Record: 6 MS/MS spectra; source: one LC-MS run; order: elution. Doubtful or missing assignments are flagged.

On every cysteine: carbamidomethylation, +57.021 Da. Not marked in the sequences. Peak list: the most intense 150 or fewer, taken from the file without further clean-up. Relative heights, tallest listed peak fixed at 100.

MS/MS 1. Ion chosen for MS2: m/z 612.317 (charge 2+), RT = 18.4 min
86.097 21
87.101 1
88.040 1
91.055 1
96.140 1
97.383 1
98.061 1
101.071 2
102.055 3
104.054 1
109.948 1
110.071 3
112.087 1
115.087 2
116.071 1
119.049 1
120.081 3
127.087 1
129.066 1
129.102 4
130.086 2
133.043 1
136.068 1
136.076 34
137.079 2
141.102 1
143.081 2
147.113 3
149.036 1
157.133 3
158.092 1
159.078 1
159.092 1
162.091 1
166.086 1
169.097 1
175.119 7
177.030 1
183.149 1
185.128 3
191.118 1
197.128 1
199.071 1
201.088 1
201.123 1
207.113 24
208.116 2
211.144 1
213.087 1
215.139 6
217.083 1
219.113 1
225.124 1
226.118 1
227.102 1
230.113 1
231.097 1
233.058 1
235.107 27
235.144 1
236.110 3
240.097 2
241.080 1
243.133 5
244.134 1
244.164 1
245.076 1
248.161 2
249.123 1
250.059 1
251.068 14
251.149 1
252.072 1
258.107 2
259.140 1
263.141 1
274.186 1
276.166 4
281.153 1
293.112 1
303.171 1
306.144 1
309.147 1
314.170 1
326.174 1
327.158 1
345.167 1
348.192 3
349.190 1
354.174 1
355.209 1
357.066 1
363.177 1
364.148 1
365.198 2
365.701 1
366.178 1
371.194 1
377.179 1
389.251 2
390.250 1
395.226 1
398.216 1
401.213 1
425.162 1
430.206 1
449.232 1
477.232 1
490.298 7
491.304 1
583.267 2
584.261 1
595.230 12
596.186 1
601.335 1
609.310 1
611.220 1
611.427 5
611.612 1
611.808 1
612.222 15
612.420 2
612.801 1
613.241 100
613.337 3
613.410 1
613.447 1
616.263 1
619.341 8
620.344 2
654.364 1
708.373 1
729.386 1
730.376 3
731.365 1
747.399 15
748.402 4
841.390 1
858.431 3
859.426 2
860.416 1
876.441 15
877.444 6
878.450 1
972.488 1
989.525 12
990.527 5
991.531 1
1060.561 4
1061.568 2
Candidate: no peptide assigned

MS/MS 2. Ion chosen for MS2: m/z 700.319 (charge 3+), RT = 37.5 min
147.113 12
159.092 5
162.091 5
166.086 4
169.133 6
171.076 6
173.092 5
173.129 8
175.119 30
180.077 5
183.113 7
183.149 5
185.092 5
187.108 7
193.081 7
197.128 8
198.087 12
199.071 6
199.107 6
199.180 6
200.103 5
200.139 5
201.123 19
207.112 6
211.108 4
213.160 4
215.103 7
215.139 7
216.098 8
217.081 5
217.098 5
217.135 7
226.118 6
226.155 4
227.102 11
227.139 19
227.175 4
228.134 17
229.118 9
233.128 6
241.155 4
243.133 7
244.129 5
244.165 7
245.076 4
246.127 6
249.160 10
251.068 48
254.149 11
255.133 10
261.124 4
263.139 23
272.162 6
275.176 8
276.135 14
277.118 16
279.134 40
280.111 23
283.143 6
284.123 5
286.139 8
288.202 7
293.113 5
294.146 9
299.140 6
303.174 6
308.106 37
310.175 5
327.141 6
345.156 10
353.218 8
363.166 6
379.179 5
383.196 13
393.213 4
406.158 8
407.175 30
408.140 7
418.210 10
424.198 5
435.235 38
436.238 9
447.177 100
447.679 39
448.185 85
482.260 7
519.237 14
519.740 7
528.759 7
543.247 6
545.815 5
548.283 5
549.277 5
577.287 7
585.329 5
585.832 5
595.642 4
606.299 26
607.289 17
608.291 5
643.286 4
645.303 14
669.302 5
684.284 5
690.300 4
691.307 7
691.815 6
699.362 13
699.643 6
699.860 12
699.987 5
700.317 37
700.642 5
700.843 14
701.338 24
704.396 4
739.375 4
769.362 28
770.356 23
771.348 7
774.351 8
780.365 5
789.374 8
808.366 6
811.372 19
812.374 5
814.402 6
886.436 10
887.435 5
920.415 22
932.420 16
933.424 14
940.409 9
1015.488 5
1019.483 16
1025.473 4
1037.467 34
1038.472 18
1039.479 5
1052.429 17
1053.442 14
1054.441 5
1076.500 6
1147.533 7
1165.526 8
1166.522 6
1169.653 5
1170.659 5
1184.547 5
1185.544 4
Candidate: KADQAMYEDLYYGNPYR isolated at M+2 99%
Bonds covered: 10 of 16 | Residues whose order the peaks leave open: K1-A2, D3-M6, E8-D9, P15-Y16
Matched peaks:
mz,ion
175.12,y1 +R
435.24,y3 +PY
549.28,y4 +N
606.30,y5 +G
769.36,y6 +Y
932.42,y7 +Y
200.14,b2 +KA
645.30,b6
808.37,b7 +Y
1052.43,b9 +ED
1165.53,b10 +L
418.21,y3-NH3
940.41,y15-H2O(2+)
183.11,b2-NH3
436.24,y3 M+1
933.42,y7 M+1
1053.44,b9 M+1
1054.44,b9 M+2
1166.52,b10 M+1

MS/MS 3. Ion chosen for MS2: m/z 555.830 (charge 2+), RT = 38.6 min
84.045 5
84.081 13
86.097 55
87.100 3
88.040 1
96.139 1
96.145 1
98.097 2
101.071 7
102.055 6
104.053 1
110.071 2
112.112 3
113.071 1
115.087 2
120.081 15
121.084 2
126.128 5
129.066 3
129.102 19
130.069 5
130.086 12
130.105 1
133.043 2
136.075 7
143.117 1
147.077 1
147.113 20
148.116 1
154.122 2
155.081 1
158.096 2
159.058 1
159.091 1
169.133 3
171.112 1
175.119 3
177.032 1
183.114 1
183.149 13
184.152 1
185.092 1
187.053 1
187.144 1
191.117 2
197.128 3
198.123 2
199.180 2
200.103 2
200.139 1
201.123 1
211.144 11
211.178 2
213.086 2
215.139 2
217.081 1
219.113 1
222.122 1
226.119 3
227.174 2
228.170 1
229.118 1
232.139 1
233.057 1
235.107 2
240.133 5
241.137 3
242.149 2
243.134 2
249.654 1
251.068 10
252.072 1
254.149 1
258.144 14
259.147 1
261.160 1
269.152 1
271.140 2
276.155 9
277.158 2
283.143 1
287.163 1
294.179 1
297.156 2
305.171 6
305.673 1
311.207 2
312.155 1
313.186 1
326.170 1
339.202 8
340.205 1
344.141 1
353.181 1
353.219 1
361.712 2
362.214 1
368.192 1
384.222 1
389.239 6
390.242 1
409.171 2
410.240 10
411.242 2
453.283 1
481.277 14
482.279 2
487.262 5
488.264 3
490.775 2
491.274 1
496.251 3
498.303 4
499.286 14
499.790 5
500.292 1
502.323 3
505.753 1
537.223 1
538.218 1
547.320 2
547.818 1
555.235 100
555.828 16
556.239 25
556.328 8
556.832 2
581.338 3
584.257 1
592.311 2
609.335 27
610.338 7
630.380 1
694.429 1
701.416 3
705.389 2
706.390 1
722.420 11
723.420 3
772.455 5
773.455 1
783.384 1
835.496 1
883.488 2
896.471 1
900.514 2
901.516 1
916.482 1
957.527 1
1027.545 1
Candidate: (+26.02)-LAQAAQLLEK 90%
Bonds covered: 8 of 9 | Residues whose order the peaks leave open: L1-A2
Matched peaks:
mz,ion
147.11,y1 +K
276.16,y2 +E
389.24,y3 +L
502.32,y4 +L
630.38,y5 +Q
701.42,y6 +A
772.46,y7 +A
900.51,y8 +Q
211.14,b2 +(+26.02)-LA
339.20,b3 +Q
410.24,b4 +A
481.28,b5 +A
609.34,b6 +Q
722.42,b7 +L
835.50,b8 +L
129.10,y1-H2O
130.09,y1-NH3
258.14,y2-H2O
883.49,y8-NH3
592.31,b6-NH3
705.39,b7-NH3
112.11,a1
183.15,a2
311.21,a3
453.28,a5
581.34,a6
694.43,a7
547.32,precursor-NH3(2+)
555.83,precursor(2+)
199.18,int(LL-CO)
200.10,int(AQ)
215.14,int(LE-CO)
227.17,int(LL)
242.15,int(QL)
243.13,int(LE)
271.14,int(AQA)
313.19,int(AQL)
384.22,int(AAQL)
84.05,Imm-E-H2O
84.08,Imm-K-NH3
86.10,Imm-L/I
101.07,Imm-Q
102.06,Imm-E
87.10,Imm-L/I M+1
130.11,y1-H2O M+1
148.12,y1 M+1
184.15,a2 M+1
259.15,y2-H2O M+1
277.16,y2 M+1
340.21,b3 M+1
390.24,y3 M+1
411.24,b4 M+1
482.28,b5 M+1
547.82,precursor-NH3(2+) M+1
556.33,precursor(2+) M+1
556.83,precursor(2+) M+2
610.34,b6 M+1
706.39,b7-NH3 M+1
723.42,b7 M+1
773.46,y7 M+1
901.52,y8 M+1

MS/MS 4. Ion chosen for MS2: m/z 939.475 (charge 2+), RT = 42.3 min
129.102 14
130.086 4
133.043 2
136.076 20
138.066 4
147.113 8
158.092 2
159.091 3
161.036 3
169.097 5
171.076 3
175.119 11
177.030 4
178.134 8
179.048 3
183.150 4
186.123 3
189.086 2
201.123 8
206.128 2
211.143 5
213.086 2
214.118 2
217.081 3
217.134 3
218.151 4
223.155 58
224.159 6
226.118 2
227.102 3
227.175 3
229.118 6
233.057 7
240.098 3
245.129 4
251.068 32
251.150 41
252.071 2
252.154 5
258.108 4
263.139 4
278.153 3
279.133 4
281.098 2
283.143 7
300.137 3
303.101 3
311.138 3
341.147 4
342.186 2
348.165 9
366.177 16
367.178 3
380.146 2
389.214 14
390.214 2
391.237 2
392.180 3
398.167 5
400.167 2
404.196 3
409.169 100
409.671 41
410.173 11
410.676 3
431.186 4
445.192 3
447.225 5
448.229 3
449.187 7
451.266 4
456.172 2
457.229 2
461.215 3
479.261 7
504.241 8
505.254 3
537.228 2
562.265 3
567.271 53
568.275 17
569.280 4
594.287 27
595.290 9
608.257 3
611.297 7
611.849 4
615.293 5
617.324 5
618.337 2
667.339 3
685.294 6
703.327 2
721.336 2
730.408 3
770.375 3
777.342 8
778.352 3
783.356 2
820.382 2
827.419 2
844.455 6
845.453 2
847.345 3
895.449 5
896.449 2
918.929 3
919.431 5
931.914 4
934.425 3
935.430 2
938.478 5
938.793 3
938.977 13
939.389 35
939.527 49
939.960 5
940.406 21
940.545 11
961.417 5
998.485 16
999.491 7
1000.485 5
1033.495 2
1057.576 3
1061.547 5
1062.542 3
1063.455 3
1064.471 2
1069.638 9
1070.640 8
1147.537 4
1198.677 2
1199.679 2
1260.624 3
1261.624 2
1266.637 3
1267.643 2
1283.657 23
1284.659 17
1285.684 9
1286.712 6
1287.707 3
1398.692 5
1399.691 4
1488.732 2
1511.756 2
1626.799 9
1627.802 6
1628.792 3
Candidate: HIDIDPENVNILDGNAK isolated at M+1 99%
Bonds covered: 13 of 16 | Residues whose order the peaks leave open: H1-I2, P6-E7, G14-N15
Matched peaks:
mz,ion
147.11,y1 +K
218.15,y2 +A
389.21,y4 +GN
504.24,y5 +D
617.32,y6 +L
730.41,y7 +I
844.46,y8 +N
1283.66,y12
1398.69,y13 +D
1511.76,y14 +I
1626.80,y15 +D
251.15,b2 +HI
366.18,b3 +D
479.26,b4 +I
594.29,b5 +D
820.38,b7 +PE
934.43,b8 +N
1033.50,b9 +V
1147.54,b10 +N
1260.62,b11 +I
1488.73,b13 +LD
129.10,y1-H2O
130.09,y1-NH3
201.12,y2-NH3
827.42,y8-NH3
1266.64,y12-NH3
348.17,b3-H2O
223.16,a2
451.27,a4
938.98,precursor(2+)
341.15,int(PEN)
456.17,int(DPEN)
457.23,int(IDID)
667.34,int(PENVNI)
224.16,a2 M+1
252.15,b2 M+1
367.18,b3 M+1
390.21,y4 M+1
595.29,b5 M+1
845.45,y8 M+1
935.43,b8 M+1
1261.62,b11 M+1
1267.64,y12-NH3 M+1
1284.66,y12 M+1
1399.69,y13 M+1
1627.80,y15 M+1
1628.79,y15 M+2

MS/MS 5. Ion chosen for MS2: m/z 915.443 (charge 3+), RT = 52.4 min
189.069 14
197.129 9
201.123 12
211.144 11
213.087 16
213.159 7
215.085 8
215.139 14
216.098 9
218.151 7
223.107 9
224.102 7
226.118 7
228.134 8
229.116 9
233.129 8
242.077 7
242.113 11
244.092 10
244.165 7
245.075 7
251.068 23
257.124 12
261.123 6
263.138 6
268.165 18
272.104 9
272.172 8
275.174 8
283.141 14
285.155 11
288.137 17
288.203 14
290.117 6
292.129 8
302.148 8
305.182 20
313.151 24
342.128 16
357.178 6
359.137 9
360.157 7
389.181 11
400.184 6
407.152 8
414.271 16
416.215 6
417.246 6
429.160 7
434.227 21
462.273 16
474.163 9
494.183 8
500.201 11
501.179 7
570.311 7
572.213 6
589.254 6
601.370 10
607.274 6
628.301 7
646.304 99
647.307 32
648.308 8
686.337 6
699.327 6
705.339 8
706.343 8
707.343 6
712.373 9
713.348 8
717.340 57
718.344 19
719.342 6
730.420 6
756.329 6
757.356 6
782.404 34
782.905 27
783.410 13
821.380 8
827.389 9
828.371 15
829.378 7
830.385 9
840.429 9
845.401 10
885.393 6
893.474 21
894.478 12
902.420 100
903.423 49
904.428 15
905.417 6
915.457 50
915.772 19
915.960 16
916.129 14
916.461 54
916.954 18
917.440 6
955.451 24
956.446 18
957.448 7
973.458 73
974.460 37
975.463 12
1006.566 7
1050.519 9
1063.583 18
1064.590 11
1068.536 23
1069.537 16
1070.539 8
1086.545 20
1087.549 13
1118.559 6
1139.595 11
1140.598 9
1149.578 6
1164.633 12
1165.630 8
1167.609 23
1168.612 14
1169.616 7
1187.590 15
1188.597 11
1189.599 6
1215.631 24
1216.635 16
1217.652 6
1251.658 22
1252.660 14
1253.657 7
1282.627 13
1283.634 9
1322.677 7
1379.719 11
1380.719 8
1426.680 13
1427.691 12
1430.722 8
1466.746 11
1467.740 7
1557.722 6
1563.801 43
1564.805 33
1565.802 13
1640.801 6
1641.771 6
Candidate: no confident match

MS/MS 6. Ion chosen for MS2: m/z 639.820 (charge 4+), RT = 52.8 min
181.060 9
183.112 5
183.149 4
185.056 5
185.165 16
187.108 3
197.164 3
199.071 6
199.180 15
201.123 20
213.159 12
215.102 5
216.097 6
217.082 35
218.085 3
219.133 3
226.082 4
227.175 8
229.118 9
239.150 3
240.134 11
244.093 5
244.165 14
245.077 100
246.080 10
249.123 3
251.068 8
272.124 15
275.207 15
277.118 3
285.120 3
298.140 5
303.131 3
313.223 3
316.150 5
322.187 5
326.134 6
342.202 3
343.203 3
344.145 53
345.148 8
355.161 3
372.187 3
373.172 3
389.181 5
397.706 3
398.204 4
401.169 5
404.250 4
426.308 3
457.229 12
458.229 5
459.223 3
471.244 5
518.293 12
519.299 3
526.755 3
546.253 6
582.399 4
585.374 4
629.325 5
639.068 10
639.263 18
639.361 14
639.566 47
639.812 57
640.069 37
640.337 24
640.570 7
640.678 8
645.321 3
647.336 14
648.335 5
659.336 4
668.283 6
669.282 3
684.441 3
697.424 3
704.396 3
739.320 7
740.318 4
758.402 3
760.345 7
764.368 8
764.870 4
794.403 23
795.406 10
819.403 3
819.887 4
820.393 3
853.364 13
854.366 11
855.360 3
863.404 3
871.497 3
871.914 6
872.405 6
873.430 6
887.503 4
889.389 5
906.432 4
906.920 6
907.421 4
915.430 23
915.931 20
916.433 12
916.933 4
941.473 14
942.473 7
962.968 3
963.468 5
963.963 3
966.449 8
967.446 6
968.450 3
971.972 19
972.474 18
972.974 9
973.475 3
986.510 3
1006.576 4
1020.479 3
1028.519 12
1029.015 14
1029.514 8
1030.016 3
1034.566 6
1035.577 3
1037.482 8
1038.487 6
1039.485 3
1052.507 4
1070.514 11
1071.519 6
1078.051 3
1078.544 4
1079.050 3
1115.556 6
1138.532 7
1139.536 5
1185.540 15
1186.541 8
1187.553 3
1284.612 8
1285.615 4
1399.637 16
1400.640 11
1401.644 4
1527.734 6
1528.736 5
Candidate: GVDEVLLSSQKDVDEFFENEKK isolated at M+1 99%
Bonds covered: 16 of 21 | Residues whose order the peaks leave open: G1-D3, V5-L6, S9-Q10
Matched peaks:
mz,ion
275.21,y2 +KK
404.25,y3 +E
518.29,y4 +N
647.34,y5 +E
794.40,y6 +F
397.71,y6(2+)
941.47,y7 +F
471.24,y7(2+)
1070.51,y8 +E
1185.54,y9 +D
1284.61,y10 +V
1399.64,y11 +D
1527.73,y12 +K
764.37,y12(2+)
871.91,y14(2+) +SQ
915.43,y15(2+) +S
971.97,y16(2+) +L
1078.05,y18(2+) +VL
272.12,b3 +GVD
401.17,b4 +E
1028.52,b10
629.33,y5-H2O
1052.51,y8-H2O
526.76,y8-H2O(2+)
819.89,y13-NH3(2+)
863.40,y14-NH3(2+)
906.43,y15-H2O(2+)
906.92,y15-NH3(2+)
962.97,y16-H2O(2+)
963.47,y16-NH3(2+)
373.17,a4
639.57,precursor(4+)
285.12,int(SSQ-H2O)
303.13,int(SSQ)
326.13,int(VDE-H2O)
342.20,int(EVL)
344.15,int(VDE)
372.19,int(QKD)
457.23,int(DEVL)
345.15,int(VDE) M+1
398.20,y6(2+) M+1
458.23,int(DEVL) M+1
519.30,y4 M+1
639.81,precursor(4+) M+1
640.07,precursor(4+) M+2
648.34,y5 M+1
764.87,y12(2+) M+1
795.41,y6 M+1
820.39,y13-NH3(2+) M+1
907.42,y15-NH3(2+) M+1
915.93,y15(2+) M+1
916.43,y15(2+) M+2
916.93,y15(2+) M+3
942.47,y7 M+1
963.96,y16-NH3(2+) M+1
972.47,y16(2+) M+1
972.97,y16(2+) M+2
973.48,y16(2+) M+3
1029.51,b10 M+1
1071.52,y8 M+1
1078.54,y18(2+) M+1
1079.05,y18(2+) M+2
1186.54,y9 M+1
1187.55,y9 M+2
1285.62,y10 M+1
1400.64,y11 M+1
1401.64,y11 M+2
1528.74,y12 M+1

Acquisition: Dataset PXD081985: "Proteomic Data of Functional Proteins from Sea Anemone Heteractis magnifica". Tissue lysed in urea buffer with protease inhibitors, 10 kDa ultrafiltration, TCEP reduction, iodoacetamide alkylation, acetone precipitation, trypsin digestion, C18 desalting; Easy-nanoLC 1200 with Q Exactive Plus, positive mode, HCD data-dependent acquisition. Sample conditions: organism: Heteractis magnifica; material: tentacle tissue. Digestion of the proteins employed trypsin. Which fragmentation method? HCD.